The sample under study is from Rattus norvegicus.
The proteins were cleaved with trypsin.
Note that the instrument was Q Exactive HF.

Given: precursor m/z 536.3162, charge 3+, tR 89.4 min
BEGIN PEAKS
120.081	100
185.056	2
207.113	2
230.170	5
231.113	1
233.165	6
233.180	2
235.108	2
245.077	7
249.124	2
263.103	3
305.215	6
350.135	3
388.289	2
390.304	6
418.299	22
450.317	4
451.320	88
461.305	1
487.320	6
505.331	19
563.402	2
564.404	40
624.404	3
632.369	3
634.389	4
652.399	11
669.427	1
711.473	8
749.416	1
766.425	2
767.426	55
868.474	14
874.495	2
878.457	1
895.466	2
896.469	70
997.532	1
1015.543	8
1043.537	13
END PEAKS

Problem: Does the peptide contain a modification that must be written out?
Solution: Yep: a TMTpro tag on the N-terminus and a TMTpro tag on K8.

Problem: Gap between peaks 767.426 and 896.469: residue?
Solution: With a residue mass of 129.043, glutamate (E) matches the gap of 129.043.

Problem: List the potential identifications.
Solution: (tmtpro)-ISFDEFIK(tmtpro) (very high)

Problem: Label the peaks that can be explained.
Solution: imm. F 120.08; internal SF-CO 207.11; internal SF 235.11; internal DE 245.08; internal FD 263.10; tag ion 305.22; internal SFD 350.14; a1 390.30; b1 418.30; y1 451.32; b2-H2O 487.32; b2 505.33; y2 564.40; a3 624.40; b3-H2O 634.39; b3 652.40; y3 711.47; b4-H2O 749.42; b4 767.43; a5 868.47; b5-H2O 878.46; b5 896.47; a6 1015.54; b6 1043.54

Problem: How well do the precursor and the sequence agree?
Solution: Calculated m/z 536.3161 implies an error of +0.3 ppm.

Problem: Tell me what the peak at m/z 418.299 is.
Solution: m/z: 418.299 | Ion: b1 | Description: the first residue (I), charge 1+

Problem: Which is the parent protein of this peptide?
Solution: Lymphocyte cytosolic protein 1 (Lcp1, A0A8I6G984), residues 161 to 168.

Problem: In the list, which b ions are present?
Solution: b1, b2, b3, b4, b5 and b6.